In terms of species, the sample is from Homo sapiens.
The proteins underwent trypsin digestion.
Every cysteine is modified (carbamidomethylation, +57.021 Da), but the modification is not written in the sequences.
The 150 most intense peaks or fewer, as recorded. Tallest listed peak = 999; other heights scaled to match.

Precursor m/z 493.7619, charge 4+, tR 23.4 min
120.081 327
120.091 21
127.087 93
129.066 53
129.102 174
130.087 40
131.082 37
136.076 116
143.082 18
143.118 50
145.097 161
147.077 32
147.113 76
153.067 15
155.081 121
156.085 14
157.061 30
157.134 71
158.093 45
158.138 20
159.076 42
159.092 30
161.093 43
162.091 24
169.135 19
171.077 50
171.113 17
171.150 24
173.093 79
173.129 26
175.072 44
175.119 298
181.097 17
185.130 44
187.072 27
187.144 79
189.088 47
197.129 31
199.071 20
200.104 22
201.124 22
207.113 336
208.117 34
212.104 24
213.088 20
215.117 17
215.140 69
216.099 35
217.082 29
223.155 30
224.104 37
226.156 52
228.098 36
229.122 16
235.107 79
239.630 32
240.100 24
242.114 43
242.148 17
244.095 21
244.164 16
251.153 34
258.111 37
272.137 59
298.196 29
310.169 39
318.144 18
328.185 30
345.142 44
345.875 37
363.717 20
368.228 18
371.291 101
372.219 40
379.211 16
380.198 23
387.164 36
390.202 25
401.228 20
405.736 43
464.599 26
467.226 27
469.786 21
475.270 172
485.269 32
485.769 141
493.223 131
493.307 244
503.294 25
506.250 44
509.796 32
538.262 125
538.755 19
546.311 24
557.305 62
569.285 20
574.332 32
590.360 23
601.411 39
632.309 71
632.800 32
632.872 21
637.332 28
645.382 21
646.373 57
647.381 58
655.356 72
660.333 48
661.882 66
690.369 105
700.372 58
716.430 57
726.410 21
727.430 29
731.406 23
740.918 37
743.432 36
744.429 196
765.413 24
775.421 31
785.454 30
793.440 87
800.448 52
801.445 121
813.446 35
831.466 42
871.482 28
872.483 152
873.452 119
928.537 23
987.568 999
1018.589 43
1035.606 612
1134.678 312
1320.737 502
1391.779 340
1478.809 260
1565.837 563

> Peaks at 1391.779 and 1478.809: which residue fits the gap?
A residue mass of 87.032, that of serine (S), matches the observed gap of 87.030.

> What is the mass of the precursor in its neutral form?
The calculation (m/z − 1.00728) × 4 returns 1971.018 Da.

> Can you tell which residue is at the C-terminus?
The residue is arginine (R).

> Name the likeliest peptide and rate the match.
ATSFSSAGEVPKPRPPSTR 0.99

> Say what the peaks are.
Imm-F 120.081
internal-AG 129.066
internal-SA-CO 131.082
a2 145.097
internal-SS-CO 147.077
b2-H2O 155.081
b2-H2O 13C 156.085
internal-SS-H2O 157.061
y1-NH3 158.093
internal-SA 159.076
internal-TS-CO 161.093
internal-VP-CO 169.135
internal-TS-H2O 171.077
b2 173.093
internal-SS 175.072
y1 175.119
internal-GE 187.072
internal-TS 189.088
internal-VP 197.129
internal-SF-CO 207.113
internal-SF-CO 13C 208.117
internal-SAG 216.099
internal-PK 226.156
internal-SF 235.107
internal-AGE-H2O 240.100
b3-H2O 242.114
internal-AGE 258.111
internal-SAGE 345.142
y9³⁺ 345.875
y7²⁺ 405.736
y13³⁺ 464.599
y8²⁺ 469.786
y9-NH3²⁺ 509.796
y5 557.305
y7-NH3 793.440
y9-NH3 1018.589
y9 1035.606
y10 1134.678
y12 1320.737
y13 1391.779
y14 1478.809
y15 1565.837

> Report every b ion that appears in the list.
b2.

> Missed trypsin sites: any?
Count: 0.

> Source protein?
Zinc finger protein 185 (ZNF185, O15231), residues 62 to 80.

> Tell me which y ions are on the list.
y1, y5, y7, y8, y9, y10, y12, y13, y14 and y15.